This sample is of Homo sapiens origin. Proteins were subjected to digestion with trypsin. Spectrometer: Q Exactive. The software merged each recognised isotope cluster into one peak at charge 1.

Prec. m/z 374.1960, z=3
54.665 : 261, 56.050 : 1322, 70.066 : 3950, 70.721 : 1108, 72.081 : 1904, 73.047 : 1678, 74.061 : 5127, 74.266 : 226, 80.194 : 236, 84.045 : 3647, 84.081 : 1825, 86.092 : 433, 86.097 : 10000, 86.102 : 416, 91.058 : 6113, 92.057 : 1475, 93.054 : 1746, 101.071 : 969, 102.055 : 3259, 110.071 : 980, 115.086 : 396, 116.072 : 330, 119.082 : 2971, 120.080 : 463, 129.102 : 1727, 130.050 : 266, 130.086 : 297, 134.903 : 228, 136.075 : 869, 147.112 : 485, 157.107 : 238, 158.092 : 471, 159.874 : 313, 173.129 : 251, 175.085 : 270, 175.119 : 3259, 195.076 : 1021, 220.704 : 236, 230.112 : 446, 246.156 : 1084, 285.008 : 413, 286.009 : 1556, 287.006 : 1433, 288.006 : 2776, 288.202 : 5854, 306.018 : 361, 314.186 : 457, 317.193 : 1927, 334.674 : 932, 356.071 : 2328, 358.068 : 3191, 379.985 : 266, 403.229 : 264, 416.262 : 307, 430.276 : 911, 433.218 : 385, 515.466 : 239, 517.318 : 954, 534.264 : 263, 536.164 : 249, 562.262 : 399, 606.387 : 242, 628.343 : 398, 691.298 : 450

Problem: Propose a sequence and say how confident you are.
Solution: RFEEELAAR
Chance of being right: 99%
Not ruled out: none

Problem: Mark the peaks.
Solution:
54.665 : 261 ?, 56.050 : 1322 ?, 70.066 : 3950 ?, 70.721 : 1108 ?, 72.081 : 1904 ?, 73.047 : 1678 ?, 74.061 : 5127 ?, 74.266 : 226 ?, 80.194 : 236 ?, 84.045 : 3647 imm(E-H2O), 84.081 : 1825 ?, 86.092 : 433 ?, 86.097 : 10000 imm(L/I), 86.102 : 416 ?, 91.058 : 6113 ?, 92.057 : 1475 ?, 93.054 : 1746 ?, 101.071 : 969 ?, 102.055 : 3259 imm(E), 110.071 : 980 ?, 115.086 : 396 ?, 116.072 : 330 ?, 119.082 : 2971 ?, 120.080 : 463 imm(F), 129.102 : 1727 ?, 130.050 : 266 ?, 130.086 : 297 ?, 134.903 : 228 ?, 136.075 : 869 ?, 147.112 : 485 ?, 157.107 : 238 y1-H2O, 158.092 : 471 y1-NH3, 159.874 : 313 ?, 173.129 : 251 ?, 175.085 : 270 ?, 175.119 : 3259 y1, 195.076 : 1021 ?, 220.704 : 236 ?, 230.112 : 446 ?, 246.156 : 1084 y2, 285.008 : 413 ?, 286.009 : 1556 ?, 287.006 : 1433 ?, 288.006 : 2776 ?, 288.202 : 5854 ?, 306.018 : 361 ?, 314.186 : 457 ?, 317.193 : 1927 y3, 334.674 : 932 ?, 356.071 : 2328 ?, 358.068 : 3191 ?, 379.985 : 266 ?, 403.229 : 264 ?, 416.262 : 307 ?, 430.276 : 911 y4, 433.218 : 385 b3, 515.466 : 239 ?, 517.318 : 954 ?, 534.264 : 263 a4, 536.164 : 249 ?, 562.262 : 399 b4, 606.387 : 242 ?, 628.343 : 398 ?, 691.298 : 450 b5

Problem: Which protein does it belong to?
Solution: Nucleobindin-1 (NUCB1, Q02818), residues 349 to 357.

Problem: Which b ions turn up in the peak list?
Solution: b3, b4 and b5.

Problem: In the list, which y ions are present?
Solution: y1, y2, y3 and y4.

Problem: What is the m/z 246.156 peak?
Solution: m/z 246.156 is assigned as y2, that is, the last 2 residues (AR), charge 1+.